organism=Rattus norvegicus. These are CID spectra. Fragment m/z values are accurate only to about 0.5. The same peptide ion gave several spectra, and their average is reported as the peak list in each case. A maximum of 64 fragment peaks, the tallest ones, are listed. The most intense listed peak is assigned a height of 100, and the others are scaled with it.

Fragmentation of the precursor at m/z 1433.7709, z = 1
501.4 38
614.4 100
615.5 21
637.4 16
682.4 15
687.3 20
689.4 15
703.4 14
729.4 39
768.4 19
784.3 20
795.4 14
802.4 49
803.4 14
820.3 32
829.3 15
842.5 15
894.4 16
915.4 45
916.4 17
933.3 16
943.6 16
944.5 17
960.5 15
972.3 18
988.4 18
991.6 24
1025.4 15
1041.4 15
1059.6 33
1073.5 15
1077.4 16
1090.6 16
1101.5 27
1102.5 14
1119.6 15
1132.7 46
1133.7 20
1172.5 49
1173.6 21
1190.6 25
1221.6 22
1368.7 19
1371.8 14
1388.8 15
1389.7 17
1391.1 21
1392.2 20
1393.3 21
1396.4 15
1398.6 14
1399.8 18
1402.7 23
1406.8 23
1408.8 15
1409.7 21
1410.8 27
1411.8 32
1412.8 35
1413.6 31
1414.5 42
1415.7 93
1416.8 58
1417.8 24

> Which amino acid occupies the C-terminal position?
The residue is lysine (K).

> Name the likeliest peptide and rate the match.
IVMFTIDIGEAPK (confidence 0.99)

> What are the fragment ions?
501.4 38 y5+
614.4 100 y6+
615.5 21 y6+ iso1
637.4 16 none
682.4 15 none
687.3 20 b6-H2O+
689.4 15 none
703.4 14 none
729.4 39 y7+
768.4 19 none
784.3 20 none
795.4 14 none
802.4 49 b7-H2O+
803.4 14 b7-H2O+ iso1
820.3 32 b7+
829.3 15 none
842.5 15 y8+
894.4 16 none
915.4 45 b8-H2O+
916.4 17 b8-H2O+ iso1
933.3 16 none
943.6 16 y9+
944.5 17 none
960.5 15 none
972.3 18 none
988.4 18 none
991.6 24 none
1025.4 15 none
1041.4 15 none
1059.6 33 none
1073.5 15 none
1077.4 16 none
1090.6 16 y10+
1101.5 27 b10-H2O+
1102.5 14 b10-H2O+ iso1
1119.6 15 b10+
1132.7 46 none
1133.7 20 none
1172.5 49 b11-H2O+
1173.6 21 b11-H2O+ iso1
1190.6 25 b11+
1221.6 22 y11+
1368.7 19 none
1371.8 14 none
1388.8 15 none
1389.7 17 none
1391.1 21 none
1392.2 20 none
1393.3 21 none
1396.4 15 none
1398.6 14 none
1399.8 18 none
1402.7 23 none
1406.8 23 none
1408.8 15 none
1409.7 21 none
1410.8 27 none
1411.8 32 none
1412.8 35 none
1413.6 31 none
1414.5 42 none
1415.7 93 p-H2O+
1416.8 58 none
1417.8 24 none

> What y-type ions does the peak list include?
y5, y6, y7, y8, y9, y10 and y11.

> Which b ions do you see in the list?
b7, b10 and b11.

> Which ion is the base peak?
The peak at m/z 614.4 comes from y6+, that is, the last 6 residues (IGEAPK), charge 1+.